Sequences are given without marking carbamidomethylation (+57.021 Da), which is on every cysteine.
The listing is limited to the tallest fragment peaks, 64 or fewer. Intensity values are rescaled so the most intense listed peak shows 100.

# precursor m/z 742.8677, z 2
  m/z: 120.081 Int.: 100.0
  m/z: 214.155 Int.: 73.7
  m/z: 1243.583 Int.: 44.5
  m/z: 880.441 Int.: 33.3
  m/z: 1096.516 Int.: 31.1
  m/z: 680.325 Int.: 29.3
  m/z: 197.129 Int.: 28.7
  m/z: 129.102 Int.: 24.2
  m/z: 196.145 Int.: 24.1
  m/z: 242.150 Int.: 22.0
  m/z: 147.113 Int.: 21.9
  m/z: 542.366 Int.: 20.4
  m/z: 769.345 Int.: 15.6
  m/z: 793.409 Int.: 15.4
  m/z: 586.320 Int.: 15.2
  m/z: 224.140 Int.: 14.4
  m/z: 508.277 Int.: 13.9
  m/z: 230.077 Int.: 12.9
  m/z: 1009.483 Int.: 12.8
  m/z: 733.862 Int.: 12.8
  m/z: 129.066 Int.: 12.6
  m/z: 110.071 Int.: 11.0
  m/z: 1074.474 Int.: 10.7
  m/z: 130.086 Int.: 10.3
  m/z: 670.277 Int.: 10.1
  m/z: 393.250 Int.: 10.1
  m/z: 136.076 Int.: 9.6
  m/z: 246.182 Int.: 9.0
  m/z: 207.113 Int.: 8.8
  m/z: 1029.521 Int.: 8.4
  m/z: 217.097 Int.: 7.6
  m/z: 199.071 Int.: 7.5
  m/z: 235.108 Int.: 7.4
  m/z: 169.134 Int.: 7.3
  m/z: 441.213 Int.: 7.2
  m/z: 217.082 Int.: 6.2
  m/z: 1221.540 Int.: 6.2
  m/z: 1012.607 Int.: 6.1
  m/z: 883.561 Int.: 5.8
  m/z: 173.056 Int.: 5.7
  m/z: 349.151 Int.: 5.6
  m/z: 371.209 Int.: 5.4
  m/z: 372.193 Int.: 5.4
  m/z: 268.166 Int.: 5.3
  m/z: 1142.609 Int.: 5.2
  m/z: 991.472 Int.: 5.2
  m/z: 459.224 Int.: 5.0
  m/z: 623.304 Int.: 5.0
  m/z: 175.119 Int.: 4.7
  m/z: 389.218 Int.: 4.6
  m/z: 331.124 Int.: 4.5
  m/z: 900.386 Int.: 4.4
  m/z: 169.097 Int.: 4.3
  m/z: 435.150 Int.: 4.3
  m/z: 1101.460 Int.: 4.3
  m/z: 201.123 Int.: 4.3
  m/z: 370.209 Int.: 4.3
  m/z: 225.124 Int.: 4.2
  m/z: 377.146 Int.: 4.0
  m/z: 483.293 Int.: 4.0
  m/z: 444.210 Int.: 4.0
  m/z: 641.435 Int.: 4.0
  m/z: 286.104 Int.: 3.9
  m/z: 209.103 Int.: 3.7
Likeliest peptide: QIFSESLGDDFVK
Confidence: 0.99
PTMs: none; Chemical formula: C67H101N15O23; Calculated mass: 1483.7195 Da; Error: +0.9 ppm; Matched intensity: 68%; Bonds covered: 11 of 12; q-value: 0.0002; Order not shown by the fragments: Q1-I2
Peak labels: 120.08 -> immonium F, 129.10 -> y1-H2O, 130.09 -> y1-NH3, 147.11 -> y1, 199.07 -> internal SE-H2O, 201.12 -> internal SL, 207.11 -> internal FS-CO, 214.16 -> a2, 217.08 -> internal SE, 217.10 -> internal FS-H2O, 224.14 -> b2-H2O, 225.12 -> b2-NH3, 235.11 -> internal FS, 242.15 -> b2, 246.18 -> y2, 371.21 -> b3-H2O, 372.19 -> b3-NH3, 389.22 -> b3, 393.25 -> y3, 435.15 -> internal GDDF, 459.22 -> b4-NH3, 508.28 -> y4, 623.30 -> y5, 680.33 -> y6, 733.86 -> parent-H2O++, 793.41 -> y7, 880.44 -> y8, 991.47 -> y9-H2O, 1009.48 -> y9, 1074.47 -> b10-H2O, 1096.52 -> y10, 1221.54 -> b11-H2O, 1243.58 -> y11
Looks chimeric with: DGGFMMDSGALIDEAKPENVK/3 at m/z 742.01, with 173.06 -> b2, 230.08 -> b3, 377.15 -> b4, 586.32 -> y5, 1029.52 -> y9, 1142.61 -> y10

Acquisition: Cleaved with trypsin. Instrument and fragmentation method: Orbitrap Exploris 480, HCD.